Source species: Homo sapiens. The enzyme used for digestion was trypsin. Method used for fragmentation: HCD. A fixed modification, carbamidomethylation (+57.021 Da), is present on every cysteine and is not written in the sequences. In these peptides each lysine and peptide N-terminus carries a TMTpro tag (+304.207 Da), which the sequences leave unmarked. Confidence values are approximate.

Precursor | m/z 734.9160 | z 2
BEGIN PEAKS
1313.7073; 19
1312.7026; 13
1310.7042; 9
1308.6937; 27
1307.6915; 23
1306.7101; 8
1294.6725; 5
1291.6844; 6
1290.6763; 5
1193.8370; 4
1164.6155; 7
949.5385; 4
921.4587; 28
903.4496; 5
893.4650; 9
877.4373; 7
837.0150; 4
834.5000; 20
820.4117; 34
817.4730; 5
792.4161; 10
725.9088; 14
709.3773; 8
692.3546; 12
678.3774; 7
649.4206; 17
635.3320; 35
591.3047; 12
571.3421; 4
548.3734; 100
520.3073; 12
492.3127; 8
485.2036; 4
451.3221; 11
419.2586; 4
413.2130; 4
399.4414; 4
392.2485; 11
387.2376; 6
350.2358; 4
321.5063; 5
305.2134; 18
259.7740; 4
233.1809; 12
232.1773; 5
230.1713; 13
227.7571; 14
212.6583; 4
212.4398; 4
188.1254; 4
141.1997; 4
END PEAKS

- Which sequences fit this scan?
  #1 SGADGQTPK, probability 99%

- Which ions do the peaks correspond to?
  cleaved tag = 305.2134, b1 = 392.2485, y1 = 451.3221, a3 = 492.3127, b3 = 520.3073, y2 = 548.3734, b4 = 635.3320, y3 = 649.4206, b5 = 692.3546, parent-18^2 = 725.9088, a6 = 792.4161, y5-17 = 817.4730, b6 = 820.4117, y5 = 834.5000, a7 = 893.4650, b7-18 = 903.4496, b7 = 921.4587, y6 = 949.5385

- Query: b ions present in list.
  b1, b3, b4, b5, b6 and b7.

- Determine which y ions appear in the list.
  y1, y2, y3, y5 and y6.

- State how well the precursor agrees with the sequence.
  Calculated m/z: 734.9162; error: -0.3 ppm.

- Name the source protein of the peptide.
  Trans-Golgi network integral membrane protein 2 (TGOLN2, O43493), residues 182 to 190.